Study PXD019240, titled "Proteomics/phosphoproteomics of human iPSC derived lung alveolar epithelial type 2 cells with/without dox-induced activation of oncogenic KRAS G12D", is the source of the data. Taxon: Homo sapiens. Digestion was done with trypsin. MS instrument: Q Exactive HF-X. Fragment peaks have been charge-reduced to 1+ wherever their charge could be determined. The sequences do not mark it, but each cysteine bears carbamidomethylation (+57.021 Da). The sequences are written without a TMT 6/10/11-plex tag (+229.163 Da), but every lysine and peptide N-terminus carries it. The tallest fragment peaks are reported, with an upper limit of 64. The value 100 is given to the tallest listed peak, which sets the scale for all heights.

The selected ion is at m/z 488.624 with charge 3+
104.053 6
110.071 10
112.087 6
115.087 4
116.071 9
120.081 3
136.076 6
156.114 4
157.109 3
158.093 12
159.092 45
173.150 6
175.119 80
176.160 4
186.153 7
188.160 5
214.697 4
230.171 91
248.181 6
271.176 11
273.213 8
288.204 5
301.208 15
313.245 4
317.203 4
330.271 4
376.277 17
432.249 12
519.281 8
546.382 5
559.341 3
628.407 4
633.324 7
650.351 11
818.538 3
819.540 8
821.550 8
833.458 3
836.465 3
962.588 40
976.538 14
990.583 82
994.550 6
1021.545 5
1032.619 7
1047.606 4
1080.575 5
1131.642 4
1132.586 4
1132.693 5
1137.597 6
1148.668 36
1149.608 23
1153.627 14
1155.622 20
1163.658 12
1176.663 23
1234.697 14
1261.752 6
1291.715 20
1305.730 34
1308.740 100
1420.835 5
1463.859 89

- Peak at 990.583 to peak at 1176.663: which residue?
  For a gap of 186.080, the match is tryptophan (W), with residue mass 186.079.

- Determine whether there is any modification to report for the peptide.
  No, nothing to report.

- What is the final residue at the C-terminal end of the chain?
  Arginine, R.

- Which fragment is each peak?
  * 175.119 = y1 +R
* 288.204 = y2 +I
* 1032.619 = y6
* 1163.658 = y7 +M
* 301.208 = b1 +A
* 432.249 = b2 +M
* 519.281 = b3 +S
* 633.324 = b4 +N
* 990.583 = b5 +K
* 1176.663 = b6 +W
* 157.109 = y1-H2O
* 158.093 = y1-NH3
* 271.176 = y2-NH3
* 273.213 = a1
* 962.588 = a5
* 1148.668 = a6
* 1463.859 = parent
* 559.341 = internal SNK
* 104.053 = imm. M
* 112.087 = imm. R-NH3
* 159.092 = imm. W
* 230.171 = tag ion

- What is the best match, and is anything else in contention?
  AMSNKWIR
P(correct): 99%